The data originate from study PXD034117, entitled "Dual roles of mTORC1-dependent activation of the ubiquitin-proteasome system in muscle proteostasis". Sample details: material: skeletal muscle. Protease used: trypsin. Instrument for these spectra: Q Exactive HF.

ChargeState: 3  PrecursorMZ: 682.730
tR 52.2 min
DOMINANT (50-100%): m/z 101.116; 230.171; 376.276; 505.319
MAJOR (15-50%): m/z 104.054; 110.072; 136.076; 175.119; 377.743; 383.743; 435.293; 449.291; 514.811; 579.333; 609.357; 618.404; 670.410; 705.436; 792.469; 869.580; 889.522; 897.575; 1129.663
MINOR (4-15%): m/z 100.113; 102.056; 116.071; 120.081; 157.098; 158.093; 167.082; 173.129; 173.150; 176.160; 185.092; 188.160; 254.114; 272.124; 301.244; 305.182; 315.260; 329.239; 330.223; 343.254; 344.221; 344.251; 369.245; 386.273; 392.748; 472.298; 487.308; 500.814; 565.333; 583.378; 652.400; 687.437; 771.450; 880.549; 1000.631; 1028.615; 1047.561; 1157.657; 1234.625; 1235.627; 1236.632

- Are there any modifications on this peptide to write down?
  The answer is yes: a TMT 6/10/11-plex tag on the N-terminus and a TMT 6/10/11-plex tag on K14.

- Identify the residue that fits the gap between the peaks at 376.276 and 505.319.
  Observed difference: 129.043. Matching residue: glutamate (E). Residue mass: 129.043.

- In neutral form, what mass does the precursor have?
  Neutral mass = 3 × (m/z − 1.00728) = 2045.168 Da.

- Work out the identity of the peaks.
  376.276: y1
505.319: y2
618.404: y3
705.436: y4
792.469: y5
889.522: y6
386.273: b1
687.437: b4
344.221: b4(2+)
392.748: b5(2+)
897.575: b6
449.291: b6(2+)
1028.615: b7
514.811: b7(2+)
1157.657: b8
579.333: b8(2+)
487.308: y2-18
583.378: b3-17
670.410: b4-17
383.743: b5-18(2+)
880.549: b6-17
869.580: a6
1129.663: a8
157.098: int SP-28
167.082: int SP-18
185.092: int SP
254.114: int PSS-18
272.124: int PSS
102.056: imm E
104.054: imm M
230.171: tag ion

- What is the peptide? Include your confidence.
  1. (tmt)-RITSPLMEPSSIEK(tmt) [99%]

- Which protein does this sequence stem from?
  Proteasome subunit alpha type-5 (Psma5, Q9Z2U1), residues 53 to 66.

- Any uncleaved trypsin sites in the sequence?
  The chain stayed uncut after R1, which makes 1.

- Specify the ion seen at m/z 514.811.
  Identity of m/z 514.811: b7(2+) - the first 7 residues (RITSPLM), charge 2+.